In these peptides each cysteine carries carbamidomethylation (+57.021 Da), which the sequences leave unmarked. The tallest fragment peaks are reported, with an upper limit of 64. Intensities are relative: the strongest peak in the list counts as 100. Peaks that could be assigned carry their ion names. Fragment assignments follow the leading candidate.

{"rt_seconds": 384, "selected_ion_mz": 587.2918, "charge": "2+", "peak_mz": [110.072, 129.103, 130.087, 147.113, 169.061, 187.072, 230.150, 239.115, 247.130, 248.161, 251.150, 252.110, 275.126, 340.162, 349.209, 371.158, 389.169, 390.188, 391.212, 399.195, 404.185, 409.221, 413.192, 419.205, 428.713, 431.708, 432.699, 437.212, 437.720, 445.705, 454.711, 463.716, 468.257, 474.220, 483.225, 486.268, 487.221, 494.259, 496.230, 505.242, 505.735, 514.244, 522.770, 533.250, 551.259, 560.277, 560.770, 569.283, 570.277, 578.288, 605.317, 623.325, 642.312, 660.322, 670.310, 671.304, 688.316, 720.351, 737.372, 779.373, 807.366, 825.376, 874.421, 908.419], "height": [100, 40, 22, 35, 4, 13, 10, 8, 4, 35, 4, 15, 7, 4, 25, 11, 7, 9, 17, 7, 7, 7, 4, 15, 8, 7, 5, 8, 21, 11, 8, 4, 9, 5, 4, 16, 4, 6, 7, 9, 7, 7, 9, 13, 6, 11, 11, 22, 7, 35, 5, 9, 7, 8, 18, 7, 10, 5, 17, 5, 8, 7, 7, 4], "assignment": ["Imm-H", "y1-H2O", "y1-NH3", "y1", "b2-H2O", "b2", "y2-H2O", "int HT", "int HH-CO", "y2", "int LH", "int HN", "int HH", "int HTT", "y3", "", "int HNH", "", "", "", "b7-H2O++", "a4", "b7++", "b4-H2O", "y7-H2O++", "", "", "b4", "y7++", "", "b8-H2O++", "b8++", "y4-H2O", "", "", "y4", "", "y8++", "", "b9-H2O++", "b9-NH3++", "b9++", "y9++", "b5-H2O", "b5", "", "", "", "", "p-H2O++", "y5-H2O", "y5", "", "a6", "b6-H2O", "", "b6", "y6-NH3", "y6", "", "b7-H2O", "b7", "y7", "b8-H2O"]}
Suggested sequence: EGLHNHHTTK (prob. 99%)
Theoretical neutral mass: 1172.5687 Da | Mass error: +0.3 ppm | Bond coverage: 9 of 9 | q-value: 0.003 | Cleavage: one end was not made by the enzyme | Residues the ladder does not order: none

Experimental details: Proteins were proteolysed with trypsin. Fragment spectra were generated by HCD and measured on Q Exactive HF.